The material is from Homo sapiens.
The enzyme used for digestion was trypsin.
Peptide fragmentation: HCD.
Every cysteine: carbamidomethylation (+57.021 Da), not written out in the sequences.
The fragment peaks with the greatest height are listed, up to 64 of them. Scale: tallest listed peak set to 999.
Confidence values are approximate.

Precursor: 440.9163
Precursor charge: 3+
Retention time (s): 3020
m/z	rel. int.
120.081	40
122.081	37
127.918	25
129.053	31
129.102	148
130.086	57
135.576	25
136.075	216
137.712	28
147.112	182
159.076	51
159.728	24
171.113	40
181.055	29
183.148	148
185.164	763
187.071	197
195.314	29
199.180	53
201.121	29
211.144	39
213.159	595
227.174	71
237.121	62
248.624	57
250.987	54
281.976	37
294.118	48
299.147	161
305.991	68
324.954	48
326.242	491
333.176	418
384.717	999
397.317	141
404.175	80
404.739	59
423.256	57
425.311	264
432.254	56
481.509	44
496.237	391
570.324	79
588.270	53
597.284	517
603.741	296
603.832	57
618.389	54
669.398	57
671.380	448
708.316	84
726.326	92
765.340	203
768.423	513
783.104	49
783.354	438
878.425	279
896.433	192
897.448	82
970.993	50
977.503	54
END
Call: VLLVLGETYGEK - 99%
Modified residues: none
Formula: C61H101N13O19
Theoretical neutral mass: 1319.7337 Da
Bonds covered: 9 of 11
Protein's organism: Homo sapiens
Order not fixed by the main ion series: V1-L2, G10-E11
Peak identities:
m/z 129.102: y1-H2O
m/z 130.086: y1-NH3
m/z 136.075: immonium Y
m/z 147.112: y1
m/z 159.076: int. GE-CO
m/z 171.113: int. LG
m/z 185.164: a2
m/z 187.071: int. GE
m/z 199.180: int. LL-CO
m/z 213.159: b2
m/z 227.174: int. LL
m/z 248.624: y4²⁺
m/z 299.147: y5²⁺
m/z 326.242: b3
m/z 333.176: y3
m/z 397.317: a4
m/z 425.311: b4
m/z 496.237: y4
m/z 597.284: y5
m/z 708.316: y6-H2O
m/z 726.326: y6
m/z 765.340: y7-H2O
m/z 783.354: y7
m/z 878.425: y8-H2O
m/z 896.433: y8
m/z 977.503: y9-H2O